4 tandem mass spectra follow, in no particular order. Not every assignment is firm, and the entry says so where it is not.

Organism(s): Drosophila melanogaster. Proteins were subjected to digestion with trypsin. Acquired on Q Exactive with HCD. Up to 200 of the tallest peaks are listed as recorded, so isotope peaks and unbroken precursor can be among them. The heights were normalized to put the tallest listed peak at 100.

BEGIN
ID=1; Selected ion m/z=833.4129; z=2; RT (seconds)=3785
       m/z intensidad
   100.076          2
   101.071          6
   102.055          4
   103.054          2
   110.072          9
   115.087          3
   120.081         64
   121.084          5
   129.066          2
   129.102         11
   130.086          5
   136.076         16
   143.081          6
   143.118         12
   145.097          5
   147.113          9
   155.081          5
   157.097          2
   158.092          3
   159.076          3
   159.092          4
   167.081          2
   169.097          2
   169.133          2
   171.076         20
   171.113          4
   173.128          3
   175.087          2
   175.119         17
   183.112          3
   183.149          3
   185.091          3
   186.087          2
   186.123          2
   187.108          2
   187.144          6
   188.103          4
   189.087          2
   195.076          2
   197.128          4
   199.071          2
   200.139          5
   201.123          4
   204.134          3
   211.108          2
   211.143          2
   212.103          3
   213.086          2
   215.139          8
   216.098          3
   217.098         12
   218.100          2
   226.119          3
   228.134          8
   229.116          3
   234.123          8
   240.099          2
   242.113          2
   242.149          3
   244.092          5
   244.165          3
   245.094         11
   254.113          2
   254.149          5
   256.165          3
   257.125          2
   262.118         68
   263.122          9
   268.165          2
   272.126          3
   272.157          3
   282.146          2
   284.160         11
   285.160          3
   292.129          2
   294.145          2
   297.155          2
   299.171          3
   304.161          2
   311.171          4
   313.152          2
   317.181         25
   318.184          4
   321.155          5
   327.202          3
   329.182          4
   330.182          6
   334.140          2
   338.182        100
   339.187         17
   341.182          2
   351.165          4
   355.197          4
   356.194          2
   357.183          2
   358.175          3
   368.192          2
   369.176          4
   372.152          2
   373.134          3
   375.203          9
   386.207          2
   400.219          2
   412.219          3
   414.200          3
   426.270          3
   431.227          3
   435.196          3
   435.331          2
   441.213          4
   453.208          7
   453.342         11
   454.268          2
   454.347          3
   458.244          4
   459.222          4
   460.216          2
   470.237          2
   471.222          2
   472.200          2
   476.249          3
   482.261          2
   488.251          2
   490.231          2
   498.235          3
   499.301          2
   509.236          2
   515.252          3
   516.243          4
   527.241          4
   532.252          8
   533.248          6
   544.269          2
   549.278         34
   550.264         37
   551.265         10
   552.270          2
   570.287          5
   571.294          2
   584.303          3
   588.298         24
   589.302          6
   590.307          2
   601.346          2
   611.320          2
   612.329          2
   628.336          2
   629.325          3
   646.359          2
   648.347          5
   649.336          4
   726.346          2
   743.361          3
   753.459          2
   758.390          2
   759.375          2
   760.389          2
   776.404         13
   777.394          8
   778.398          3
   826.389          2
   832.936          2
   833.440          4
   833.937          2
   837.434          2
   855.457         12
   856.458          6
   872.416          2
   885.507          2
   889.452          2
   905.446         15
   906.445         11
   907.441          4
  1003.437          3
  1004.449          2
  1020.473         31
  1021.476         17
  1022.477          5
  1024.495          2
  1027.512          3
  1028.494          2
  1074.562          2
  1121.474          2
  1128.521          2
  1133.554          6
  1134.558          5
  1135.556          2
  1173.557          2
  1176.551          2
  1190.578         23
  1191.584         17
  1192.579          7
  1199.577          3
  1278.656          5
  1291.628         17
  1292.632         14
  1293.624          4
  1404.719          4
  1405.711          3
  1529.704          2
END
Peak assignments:
| m/z | ion |
|---|---|
| 175.119 | y1 |
| 338.182 | y2 |
| 549.278 | y4 |
| 648.347 | y5 |
| 776.404 | y6 |
| 905.446 | y7 |
| 1020.473 | y8 |
| 1133.554 | y9 |
| 1190.578 | y10 |
| 1291.628 | y11 |
| 1404.719 | y12 |
| 262.118 | b2 |
| 375.203 | b3 |
| 476.249 | b4 |
| 646.359 | b6 |
| 158.092 | y1-NH3 |
| 321.155 | y2-NH3 |
| 435.196 | y3-NH3 |
| 532.252 | y4-NH3 |
| 759.375 | y6-NH3 |
| 1173.557 | y10-NH3 |
| 245.094 | b2-NH3 |
| 358.175 | b3-NH3 |
| 458.244 | b4-H2O |
| 459.222 | b4-NH3 |
| 516.243 | b5-NH3 |
| 629.325 | b6-NH3 |
| 872.416 | b8-H2O |
| 234.123 | a2 |
| 143.118 | GL-CO internal |
| 159.076 | TG internal |
| 169.133 | VP-CO internal |
| 171.113 | GL internal |
| 187.144 | LT-CO internal |
| 197.128 | VP internal |
| 200.139 | NL-CO internal |
| 201.123 | LN[Deamidated]-CO internal |
| 212.103 | PN internal |
| 215.139 | LT internal |
| 228.134 | NL internal |
| 229.116 | LN[Deamidated] internal |
| 311.171 | VPN internal |
| 329.182 | NLT internal |
| 373.134 | N[Deamidated]EQ internal |
| 472.200 | N[Deamidated]EQV internal |
| 101.071 | imm(Q) |
| 102.055 | imm(E) |
| 120.081 | imm(F) |
| 136.076 | imm(Y) |
| 121.084 | imm(F) M+1 |
| 263.122 | b2 M+1 |
| 339.187 | y2 M+1 |
| 906.445 | y7 M+1 |
| 907.441 | y7 M+2 |
| 1021.476 | y8 M+1 |
| 1022.477 | y8 M+2 |
| 1134.558 | y9 M+1 |
| 1135.556 | y9 M+2 |
| 1191.584 | y10 M+1 |
| 1192.579 | y10 M+2 |
| 1292.632 | y11 M+1 |
| 1293.624 | y11 M+2 |
| 1405.711 | y12 M+1 |
Best hit: FNLTGLN[Deamidated]EQVPNYR
Certainty: medium, 75%
Also possible: FNLTGLNEQVPN[Deamidated]YR (very low, 20%)
These differ only in where the modification sits.

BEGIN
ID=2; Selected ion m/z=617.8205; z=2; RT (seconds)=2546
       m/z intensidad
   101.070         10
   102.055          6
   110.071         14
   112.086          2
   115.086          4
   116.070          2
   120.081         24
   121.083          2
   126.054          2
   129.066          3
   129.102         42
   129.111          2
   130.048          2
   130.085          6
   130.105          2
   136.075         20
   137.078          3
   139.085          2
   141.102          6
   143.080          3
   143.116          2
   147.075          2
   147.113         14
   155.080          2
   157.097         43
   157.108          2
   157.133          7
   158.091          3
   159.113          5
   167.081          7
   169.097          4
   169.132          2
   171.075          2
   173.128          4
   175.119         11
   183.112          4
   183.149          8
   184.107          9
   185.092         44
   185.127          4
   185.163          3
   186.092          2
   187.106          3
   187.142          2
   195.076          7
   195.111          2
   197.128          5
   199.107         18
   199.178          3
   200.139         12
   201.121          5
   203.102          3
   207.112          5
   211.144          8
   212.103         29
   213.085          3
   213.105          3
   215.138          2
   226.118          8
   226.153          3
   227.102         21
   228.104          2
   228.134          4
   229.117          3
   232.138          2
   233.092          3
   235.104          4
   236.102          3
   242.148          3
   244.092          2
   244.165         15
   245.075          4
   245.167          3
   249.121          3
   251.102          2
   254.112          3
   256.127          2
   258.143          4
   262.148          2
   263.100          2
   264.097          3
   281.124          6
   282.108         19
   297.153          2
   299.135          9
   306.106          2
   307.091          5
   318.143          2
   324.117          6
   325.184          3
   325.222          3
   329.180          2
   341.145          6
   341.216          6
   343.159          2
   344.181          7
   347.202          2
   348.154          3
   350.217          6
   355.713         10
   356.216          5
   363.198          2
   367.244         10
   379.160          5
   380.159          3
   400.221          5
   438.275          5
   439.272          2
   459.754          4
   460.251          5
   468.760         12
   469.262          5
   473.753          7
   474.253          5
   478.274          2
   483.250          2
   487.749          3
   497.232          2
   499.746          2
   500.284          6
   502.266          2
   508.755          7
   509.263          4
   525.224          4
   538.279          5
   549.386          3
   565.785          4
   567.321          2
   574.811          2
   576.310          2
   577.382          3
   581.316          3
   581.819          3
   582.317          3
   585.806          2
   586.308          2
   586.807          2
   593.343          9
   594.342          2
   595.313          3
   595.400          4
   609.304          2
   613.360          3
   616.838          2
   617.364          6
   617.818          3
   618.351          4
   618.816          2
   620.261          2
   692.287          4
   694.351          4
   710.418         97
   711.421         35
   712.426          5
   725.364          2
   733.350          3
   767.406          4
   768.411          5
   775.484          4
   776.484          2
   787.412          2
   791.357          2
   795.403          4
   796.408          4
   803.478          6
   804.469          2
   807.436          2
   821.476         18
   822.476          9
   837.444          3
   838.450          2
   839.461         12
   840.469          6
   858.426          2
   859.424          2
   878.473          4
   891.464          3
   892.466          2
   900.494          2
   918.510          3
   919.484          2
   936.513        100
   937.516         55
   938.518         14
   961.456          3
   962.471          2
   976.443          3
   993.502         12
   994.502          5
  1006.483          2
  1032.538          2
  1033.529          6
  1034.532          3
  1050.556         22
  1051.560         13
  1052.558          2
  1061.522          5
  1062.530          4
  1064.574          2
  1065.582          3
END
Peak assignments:
| m/z | ion |
|---|---|
| 344.181 | y3 |
| 500.284 | y4 |
| 613.360 | y5 |
| 710.418 | y6 |
| 355.713 | y6 2+ |
| 839.461 | y7 |
| 936.513 | y8 |
| 468.760 | y8 2+ |
| 1050.556 | y9 |
| 185.092 | b2 |
| 299.135 | b3 |
| 525.224 | b5 |
| 891.464 | b8 |
| 229.117 | y2-H2O |
| 483.250 | y4-NH3 |
| 347.202 | y6-NH3 2+ |
| 918.510 | y8-H2O |
| 919.484 | y8-NH3 |
| 459.754 | y8-H2O 2+ |
| 460.251 | y8-NH3 2+ |
| 1032.538 | y9-H2O |
| 1033.529 | y9-NH3 |
| 167.081 | b2-H2O |
| 281.124 | b3-H2O |
| 282.108 | b3-NH3 |
| 379.160 | b4-NH3 |
| 157.097 | a2 |
| 497.232 | a5 |
| 183.149 | PL-CO internal |
| 184.107 | PN-CO internal |
| 199.107 | PE-CO internal |
| 211.144 | PL internal |
| 212.103 | PN internal |
| 227.102 | PE internal |
| 341.145 | NPE internal |
| 367.244 | PLR internal |
| 577.382 | PLRPI internal |
| 593.343 | PEPLR internal |
| 102.055 | imm(E) |
| 112.086 | imm(R-NH3) |
| 213.105 | PN internal M+1 |
| 228.104 | PE internal M+1 |
| 356.216 | y6 2+ M+1 |
| 469.262 | y8 2+ M+1 |
| 594.342 | PEPLR internal M+1 |
| 711.421 | y6 M+1 |
| 712.426 | y6 M+2 |
| 840.469 | y7 M+1 |
| 892.466 | b8 M+1 |
| 937.516 | y8 M+1 |
| 938.518 | y8 M+2 |
| 1034.532 | y9-NH3 M+1 |
| 1051.560 | y9 M+1 |
| 1052.558 | y9 M+2 |
Best hit: SPNPEPLRPID
Certainty: fairly high, 90%
Also possible: -

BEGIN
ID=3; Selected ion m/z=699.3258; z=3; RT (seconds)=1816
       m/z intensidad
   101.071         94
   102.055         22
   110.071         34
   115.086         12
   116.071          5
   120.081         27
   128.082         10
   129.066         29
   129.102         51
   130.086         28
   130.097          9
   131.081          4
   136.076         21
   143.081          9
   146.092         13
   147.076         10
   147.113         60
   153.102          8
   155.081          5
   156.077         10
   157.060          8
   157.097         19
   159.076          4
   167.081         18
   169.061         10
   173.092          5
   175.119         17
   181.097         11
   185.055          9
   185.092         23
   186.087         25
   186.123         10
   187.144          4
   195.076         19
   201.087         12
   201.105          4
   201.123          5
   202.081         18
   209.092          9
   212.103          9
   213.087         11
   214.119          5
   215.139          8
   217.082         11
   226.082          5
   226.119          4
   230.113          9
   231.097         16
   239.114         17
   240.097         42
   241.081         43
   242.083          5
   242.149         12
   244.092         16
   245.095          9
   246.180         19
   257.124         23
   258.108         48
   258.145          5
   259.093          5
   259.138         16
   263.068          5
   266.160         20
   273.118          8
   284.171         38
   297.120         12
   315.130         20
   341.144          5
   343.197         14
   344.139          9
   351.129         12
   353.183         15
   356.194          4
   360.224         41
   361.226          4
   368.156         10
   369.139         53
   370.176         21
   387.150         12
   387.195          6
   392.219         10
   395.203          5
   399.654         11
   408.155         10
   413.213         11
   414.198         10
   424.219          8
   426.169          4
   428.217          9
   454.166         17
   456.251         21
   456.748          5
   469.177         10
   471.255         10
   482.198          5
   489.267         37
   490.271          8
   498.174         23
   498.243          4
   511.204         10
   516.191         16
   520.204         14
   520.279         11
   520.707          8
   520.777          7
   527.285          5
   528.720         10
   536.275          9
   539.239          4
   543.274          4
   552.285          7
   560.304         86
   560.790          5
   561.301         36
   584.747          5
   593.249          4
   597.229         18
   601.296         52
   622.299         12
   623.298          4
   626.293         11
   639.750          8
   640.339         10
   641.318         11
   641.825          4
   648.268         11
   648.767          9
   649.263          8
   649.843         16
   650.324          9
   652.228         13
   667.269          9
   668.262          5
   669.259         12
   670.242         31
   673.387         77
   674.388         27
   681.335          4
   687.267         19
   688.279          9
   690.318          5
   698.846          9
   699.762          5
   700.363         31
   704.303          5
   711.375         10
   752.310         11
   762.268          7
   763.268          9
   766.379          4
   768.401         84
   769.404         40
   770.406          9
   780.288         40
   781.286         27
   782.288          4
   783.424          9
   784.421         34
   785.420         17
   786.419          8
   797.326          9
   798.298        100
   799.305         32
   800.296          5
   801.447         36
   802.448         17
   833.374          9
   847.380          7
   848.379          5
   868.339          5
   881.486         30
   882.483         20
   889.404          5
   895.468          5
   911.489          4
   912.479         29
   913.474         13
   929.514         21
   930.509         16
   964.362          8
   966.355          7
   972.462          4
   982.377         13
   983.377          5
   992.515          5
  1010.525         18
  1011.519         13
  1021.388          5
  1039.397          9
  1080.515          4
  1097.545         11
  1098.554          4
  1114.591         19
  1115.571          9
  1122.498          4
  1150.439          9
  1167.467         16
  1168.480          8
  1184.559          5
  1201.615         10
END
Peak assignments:
| m/z | ion |
|---|---|
| 147.113 | y1 |
| 246.180 | y2 |
| 360.224 | y3 |
| 489.267 | y4 |
| 560.304 | y5 |
| 673.387 | y6 |
| 801.447 | y7 |
| 929.514 | y8 |
| 1114.591 | y10 |
| 1201.615 | y11 |
| 649.843 | y12 2+ |
| 202.081 | b2 |
| 454.166 | b4 |
| 670.242 | b6 |
| 798.298 | b7 |
| 399.654 | b7 2+ |
| 982.377 | b9 |
| 1039.397 | b10 |
| 520.204 | b10 2+ |
| 1167.467 | b11 |
| 648.268 | b12 2+ |
| 129.102 | y1-H2O |
| 130.086 | y1-NH3 |
| 343.197 | y3-NH3 |
| 471.255 | y4-H2O |
| 543.274 | y5-NH3 |
| 783.424 | y7-H2O |
| 784.421 | y7-NH3 |
| 392.219 | y7-H2O 2+ |
| 911.489 | y8-H2O |
| 912.479 | y8-NH3 |
| 456.251 | y8-H2O 2+ |
| 520.279 | y9-H2O 2+ |
| 1097.545 | y10-NH3 |
| 641.318 | y12-NH3 2+ |
| 185.055 | b2-NH3 |
| 652.228 | b6-H2O |
| 780.288 | b7-H2O |
| 964.362 | b9-H2O |
| 1021.388 | b10-H2O |
| 511.204 | b10-H2O 2+ |
| 1150.439 | b11-NH3 |
| 639.750 | b12-NH3 2+ |
| 157.097 | PS-CO internal |
| 167.081 | PS-H2O internal |
| 173.092 | AE-CO internal |
| 185.092 | PS internal |
| 186.087 | GQ internal |
| 186.123 | NV-CO internal |
| 201.087 | AE internal |
| 214.119 | NV internal |
| 217.082 | TD internal |
| 226.119 | QP internal |
| 239.114 | HT internal |
| 242.149 | QL internal |
| 244.092 | DQ internal |
| 257.124 | QQ internal |
| 273.118 | SGQ internal |
| 297.120 | AEN-H2O internal |
| 315.130 | AEN internal |
| 341.144 | DQP internal |
| 414.198 | AENV internal |
| 428.217 | LAEN internal |
| 482.198 | HTDQ internal |
| 626.293 | PSGQQQ internal |
| 101.071 | imm(Q) |
| 102.055 | imm(E) |
| 110.071 | imm(H) |
| 361.226 | y3 M+1 |
| 456.748 | y8-H2O 2+ M+1 |
| 490.271 | y4 M+1 |
| 520.707 | b10 2+ M+1 |
| 520.777 | y9-H2O 2+ M+1 |
| 641.825 | y12-NH3 2+ M+1 |
| 648.767 | b12 2+ M+1 |
| 649.263 | b12 2+ M+2 |
| 674.388 | y6 M+1 |
| 781.286 | b7-H2O M+1 |
| 782.288 | b7-H2O M+2 |
| 785.420 | y7-NH3 M+1 |
| 786.419 | y7-NH3 M+2 |
| 799.305 | b7 M+1 |
| 802.448 | y7 M+1 |
| 930.509 | y8 M+1 |
| 983.377 | b9 M+1 |
| 1098.554 | y10-NH3 M+1 |
| 1168.480 | b11 M+1 |
Best hit: SNN[Deamidated]HTDQPSGQQQLAENVK
Certainty: fairly high, 85%
Also possible: SN[Deamidated]NHTDQPSGQQQLAENVK (very low, 10%)
These differ only in where the modification sits.

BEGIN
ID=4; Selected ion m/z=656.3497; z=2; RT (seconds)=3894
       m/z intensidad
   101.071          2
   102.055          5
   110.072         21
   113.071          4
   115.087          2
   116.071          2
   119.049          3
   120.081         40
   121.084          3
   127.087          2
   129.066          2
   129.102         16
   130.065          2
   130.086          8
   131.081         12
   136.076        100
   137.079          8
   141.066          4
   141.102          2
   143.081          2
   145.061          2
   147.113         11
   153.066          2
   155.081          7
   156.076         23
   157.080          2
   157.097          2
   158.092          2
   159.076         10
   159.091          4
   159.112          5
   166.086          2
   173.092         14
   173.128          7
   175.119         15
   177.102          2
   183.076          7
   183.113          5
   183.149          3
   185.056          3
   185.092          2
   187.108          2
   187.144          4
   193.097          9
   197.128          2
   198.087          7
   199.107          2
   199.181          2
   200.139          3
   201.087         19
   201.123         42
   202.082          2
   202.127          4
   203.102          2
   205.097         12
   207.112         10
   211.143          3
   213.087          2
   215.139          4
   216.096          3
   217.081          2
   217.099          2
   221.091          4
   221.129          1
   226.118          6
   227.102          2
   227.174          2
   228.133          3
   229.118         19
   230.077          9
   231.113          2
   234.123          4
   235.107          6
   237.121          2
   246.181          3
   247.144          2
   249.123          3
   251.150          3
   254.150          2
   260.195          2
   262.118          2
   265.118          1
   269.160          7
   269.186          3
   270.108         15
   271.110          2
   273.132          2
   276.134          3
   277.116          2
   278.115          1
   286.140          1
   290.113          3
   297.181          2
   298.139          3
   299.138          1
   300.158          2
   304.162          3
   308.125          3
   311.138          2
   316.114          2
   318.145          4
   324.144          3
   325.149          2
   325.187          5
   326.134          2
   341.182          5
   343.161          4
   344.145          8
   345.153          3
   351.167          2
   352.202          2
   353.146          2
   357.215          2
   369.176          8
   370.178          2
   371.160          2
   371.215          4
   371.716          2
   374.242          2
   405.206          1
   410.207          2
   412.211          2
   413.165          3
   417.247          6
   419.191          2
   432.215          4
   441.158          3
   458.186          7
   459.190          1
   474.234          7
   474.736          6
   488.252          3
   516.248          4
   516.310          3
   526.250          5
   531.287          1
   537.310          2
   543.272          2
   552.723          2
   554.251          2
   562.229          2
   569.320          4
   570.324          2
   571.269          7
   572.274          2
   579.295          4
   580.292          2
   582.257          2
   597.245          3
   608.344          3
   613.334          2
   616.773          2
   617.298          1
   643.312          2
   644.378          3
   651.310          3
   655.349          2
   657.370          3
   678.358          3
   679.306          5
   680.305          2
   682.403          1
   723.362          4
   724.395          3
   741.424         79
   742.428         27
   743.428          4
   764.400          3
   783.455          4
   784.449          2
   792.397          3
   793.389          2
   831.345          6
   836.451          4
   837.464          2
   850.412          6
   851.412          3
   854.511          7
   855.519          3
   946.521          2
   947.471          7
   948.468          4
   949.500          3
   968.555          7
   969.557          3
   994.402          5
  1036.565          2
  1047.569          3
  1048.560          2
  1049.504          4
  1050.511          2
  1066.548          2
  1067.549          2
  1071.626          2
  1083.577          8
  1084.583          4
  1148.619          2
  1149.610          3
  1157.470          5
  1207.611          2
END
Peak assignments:
| m/z | ion |
|---|---|
| 175.119 | y1 |
| 304.162 | y2 |
| 417.247 | y3 |
| 516.310 | y4 |
| 644.378 | y5 |
| 741.424 | y6 |
| 371.215 | y6 2+ |
| 854.511 | y7 |
| 968.555 | y8 |
| 1083.577 | y9 |
| 229.118 | b2 |
| 344.145 | b3 |
| 458.186 | b4 |
| 571.269 | b5 |
| 158.092 | y1-NH3 |
| 724.395 | y6-NH3 |
| 1066.548 | y9-NH3 |
| 326.134 | b3-H2O |
| 441.158 | b4-NH3 |
| 554.251 | b5-NH3 |
| 201.123 | a2 |
| 325.187 | NLP internal |
| 343.161 | LN[Deamidated]N internal |
| 101.071 | imm(Q) |
| 102.055 | imm(E) |
| 202.127 | a2 M+1 |
| 371.716 | y6 2+ M+1 |
| 459.190 | b4 M+1 |
| 572.274 | b5 M+1 |
| 742.428 | y6 M+1 |
| 743.428 | y6 M+2 |
| 855.519 | y7 M+1 |
| 969.557 | y8 M+1 |
| 1067.549 | y9-NH3 M+1 |
| 1084.583 | y9 M+1 |
Best hit: DLN[Deamidated]NLPQVLER
Certainty: high, 98%
Also possible: -